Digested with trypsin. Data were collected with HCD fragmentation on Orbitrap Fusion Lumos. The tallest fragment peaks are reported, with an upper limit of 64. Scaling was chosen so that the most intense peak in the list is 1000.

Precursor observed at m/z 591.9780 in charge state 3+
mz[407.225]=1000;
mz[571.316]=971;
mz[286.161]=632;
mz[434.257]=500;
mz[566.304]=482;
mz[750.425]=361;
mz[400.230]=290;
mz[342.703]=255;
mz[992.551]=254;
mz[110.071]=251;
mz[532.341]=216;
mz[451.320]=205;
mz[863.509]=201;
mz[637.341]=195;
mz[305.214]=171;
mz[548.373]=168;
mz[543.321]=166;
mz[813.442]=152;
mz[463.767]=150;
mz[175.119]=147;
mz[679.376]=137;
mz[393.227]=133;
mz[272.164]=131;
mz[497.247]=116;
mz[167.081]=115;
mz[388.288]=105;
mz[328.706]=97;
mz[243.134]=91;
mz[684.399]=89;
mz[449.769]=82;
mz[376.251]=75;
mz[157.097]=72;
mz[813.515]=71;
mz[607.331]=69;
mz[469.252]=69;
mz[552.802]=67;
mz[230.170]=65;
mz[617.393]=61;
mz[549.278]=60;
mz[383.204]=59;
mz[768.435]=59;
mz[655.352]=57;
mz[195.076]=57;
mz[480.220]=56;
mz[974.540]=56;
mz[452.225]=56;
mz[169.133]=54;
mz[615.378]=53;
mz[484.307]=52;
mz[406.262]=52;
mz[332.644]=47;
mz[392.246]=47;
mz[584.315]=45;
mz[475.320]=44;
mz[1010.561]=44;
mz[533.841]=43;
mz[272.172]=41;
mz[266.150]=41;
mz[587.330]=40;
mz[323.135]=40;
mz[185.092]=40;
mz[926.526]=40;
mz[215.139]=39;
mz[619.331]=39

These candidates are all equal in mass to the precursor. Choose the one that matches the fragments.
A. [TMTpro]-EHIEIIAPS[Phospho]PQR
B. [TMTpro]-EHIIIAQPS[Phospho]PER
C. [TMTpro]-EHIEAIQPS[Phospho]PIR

Option A.

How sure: very strong
Ions assigned:
- y1, 175.119
- y3, 400.230
- y5++, 332.644
- b1, 434.257
- b2, 571.316
- b2++, 286.161
- b3, 684.399
- b3++, 342.703
- b4, 813.442
- b4++, 407.225
- b5, 926.526
- b5++, 463.767
- y3-NH3, 383.204
- y4-H3PO4, 469.252
- y5-H3PO4, 566.304
- y6-H3PO4, 637.341
- y7-H3PO4, 750.425
- y8-H3PO4, 863.509
- y9-H3PO4, 992.551
- a1, 406.262
- a2, 543.321
- internal IE-CO, 215.139
- internal IE, 243.134
- imm. H, 110.071
- cleaved tag, 305.214